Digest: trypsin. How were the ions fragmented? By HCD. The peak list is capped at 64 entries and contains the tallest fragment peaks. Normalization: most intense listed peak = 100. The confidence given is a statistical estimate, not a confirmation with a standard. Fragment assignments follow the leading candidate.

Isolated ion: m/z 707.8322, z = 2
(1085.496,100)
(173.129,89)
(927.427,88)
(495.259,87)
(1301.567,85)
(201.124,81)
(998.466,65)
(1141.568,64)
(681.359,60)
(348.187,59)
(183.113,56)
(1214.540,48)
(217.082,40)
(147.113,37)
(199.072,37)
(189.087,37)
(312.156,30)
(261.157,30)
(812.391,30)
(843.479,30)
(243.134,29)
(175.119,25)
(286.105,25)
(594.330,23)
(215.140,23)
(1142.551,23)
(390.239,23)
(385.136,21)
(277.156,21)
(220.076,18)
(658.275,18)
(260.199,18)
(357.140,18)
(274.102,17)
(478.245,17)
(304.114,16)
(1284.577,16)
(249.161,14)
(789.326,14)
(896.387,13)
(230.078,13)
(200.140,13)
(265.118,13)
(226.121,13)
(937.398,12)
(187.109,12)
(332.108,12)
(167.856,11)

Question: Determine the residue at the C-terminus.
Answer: Residue: lysine (K).

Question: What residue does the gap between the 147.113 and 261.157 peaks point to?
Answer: The separation is 114.044, consistent with asparagine (N) at residue mass 114.043.

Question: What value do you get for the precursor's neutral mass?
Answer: 1413.650 Da; that is (m/z − 1.00728) times 2.

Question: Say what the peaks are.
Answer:
y(1): 147.113
a(2): 173.129
b(2)-H2O: 183.113
int(SV): 187.109
int(SE-CO): 189.087
int(SE-H2O): 199.072
b(2): 201.124
int(SE): 217.082
y(2): 261.157
int(SES-H2O): 286.105
int(SES): 304.114
b(3)-H2O: 312.156
y(3): 348.187
y(4): 495.259
y(5): 594.330
y(6): 681.359
y(7): 812.391
y(8): 927.427
y(9): 998.466
y(10): 1085.496
y(11): 1214.540
y(12): 1301.567

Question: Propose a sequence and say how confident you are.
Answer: ISESADMSVFSNK 99%

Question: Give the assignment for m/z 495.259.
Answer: Peak m/z 495.259 -> y(4): the last 4 residues (FSNK), charge 1+.

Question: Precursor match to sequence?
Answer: By calculation the m/z is 707.8296, which means an error of +3.7 ppm.